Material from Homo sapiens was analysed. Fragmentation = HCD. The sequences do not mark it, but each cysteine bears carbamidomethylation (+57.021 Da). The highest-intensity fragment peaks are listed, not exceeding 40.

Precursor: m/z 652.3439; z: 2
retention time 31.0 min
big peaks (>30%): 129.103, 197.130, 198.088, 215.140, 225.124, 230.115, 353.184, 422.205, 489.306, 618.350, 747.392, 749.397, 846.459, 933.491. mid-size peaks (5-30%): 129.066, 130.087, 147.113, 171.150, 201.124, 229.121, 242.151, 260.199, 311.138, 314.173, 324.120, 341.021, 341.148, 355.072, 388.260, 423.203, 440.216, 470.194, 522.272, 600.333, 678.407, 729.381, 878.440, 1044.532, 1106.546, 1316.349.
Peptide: EIQSVEETQIK - almost certain
PTMs: none
Formula: C55H94N14O22
Precursor mass error: +5.0 ppm
Protein match: Beta-adrenergic receptor kinase 1 (GRK2, P25098)
Protein's organism: Homo sapiens
Precursor neutral mass: 1302.673 Da
Matched peaks: 747.392: y6; 215.140: a2; 933.491: y8; 353.184: b3-H2O; 489.306: y4; 225.124: b2-H2O; 129.103: y1-H2O; 846.459: y7; 618.350: y5; 230.115: internal TQ; 729.381: y6-H2O; 130.087: y1-NH3; 242.151: internal IQ; 147.113: y1; 440.216: b4-H2O; 1044.532: y9-NH3; 229.121: internal VE; 388.260: y3; 600.333: y5-H2O; 260.199: y2; 201.124: internal VE-CO; 522.272: y9-H2O++